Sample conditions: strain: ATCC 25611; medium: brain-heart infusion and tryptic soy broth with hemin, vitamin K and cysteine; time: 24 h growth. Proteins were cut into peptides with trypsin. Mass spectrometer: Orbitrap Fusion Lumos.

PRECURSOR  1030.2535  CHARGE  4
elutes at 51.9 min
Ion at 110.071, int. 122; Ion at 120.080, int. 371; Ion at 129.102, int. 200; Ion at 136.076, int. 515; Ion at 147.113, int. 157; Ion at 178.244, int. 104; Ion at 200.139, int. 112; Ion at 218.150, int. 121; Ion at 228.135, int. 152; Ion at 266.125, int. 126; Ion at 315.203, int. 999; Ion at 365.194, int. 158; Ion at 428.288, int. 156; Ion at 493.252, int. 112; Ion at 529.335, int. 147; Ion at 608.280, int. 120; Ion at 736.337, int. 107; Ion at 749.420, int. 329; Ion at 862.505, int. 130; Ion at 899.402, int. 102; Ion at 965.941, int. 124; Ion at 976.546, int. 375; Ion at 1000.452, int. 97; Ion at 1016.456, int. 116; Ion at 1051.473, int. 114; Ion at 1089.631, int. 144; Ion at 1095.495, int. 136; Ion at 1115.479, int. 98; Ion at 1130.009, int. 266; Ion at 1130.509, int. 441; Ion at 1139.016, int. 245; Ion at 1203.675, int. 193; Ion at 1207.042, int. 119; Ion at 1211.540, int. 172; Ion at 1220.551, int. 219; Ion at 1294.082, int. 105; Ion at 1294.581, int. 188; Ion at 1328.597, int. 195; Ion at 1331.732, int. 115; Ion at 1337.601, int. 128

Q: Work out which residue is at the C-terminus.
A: K, that is, lysine.

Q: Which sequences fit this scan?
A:
  VQHQDQYTN(deam)ASSDRWLTSASYFSLQNINLGYTLPAK (0.98)

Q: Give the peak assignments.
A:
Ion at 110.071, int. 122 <imm. H>; Ion at 120.080, int. 371 <imm. F>; Ion at 129.102, int. 200 <y1-H2O>; Ion at 136.076, int. 515 <imm. Y>; Ion at 147.113, int. 157 <y1>; Ion at 178.244, int. 104 <?>; Ion at 200.139, int. 112 <a2>; Ion at 218.150, int. 121 <y2>; Ion at 228.135, int. 152 <b2>; Ion at 266.125, int. 126 <internal QH>; Ion at 315.203, int. 999 <y3>; Ion at 365.194, int. 158 <b3>; Ion at 428.288, int. 156 <y4>; Ion at 493.252, int. 112 <b4>; Ion at 529.335, int. 147 <y5>; Ion at 608.280, int. 120 <b5>; Ion at 736.337, int. 107 <b6>; Ion at 749.420, int. 329 <y7>; Ion at 862.505, int. 130 <y8>; Ion at 899.402, int. 102 <b7>; Ion at 965.941, int. 124 <b16++>; Ion at 976.546, int. 375 <y9>; Ion at 1000.452, int. 97 <b8>; Ion at 1016.456, int. 116 <b17++>; Ion at 1051.473, int. 114 <b18-NH3++>; Ion at 1089.631, int. 144 <y10>; Ion at 1095.495, int. 136 <b19++>; Ion at 1115.479, int. 98 <b9>; Ion at 1130.009, int. 266 <b20-H2O++>; Ion at 1130.509, int. 441 <b20-NH3++>; Ion at 1139.016, int. 245 <b20++>; Ion at 1203.675, int. 193 <y11>; Ion at 1207.042, int. 119 <?>; Ion at 1211.540, int. 172 <b21-H2O++>; Ion at 1220.551, int. 219 <b21++>; Ion at 1294.082, int. 105 <b22++>; Ion at 1294.581, int. 188 <b22++ M+1>; Ion at 1328.597, int. 195 <b23-H2O++>; Ion at 1331.732, int. 115 <y12>; Ion at 1337.601, int. 128 <b23++>

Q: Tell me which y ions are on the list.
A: y1, y2, y3, y4, y5, y7, y8, y9, y10, y11 and y12.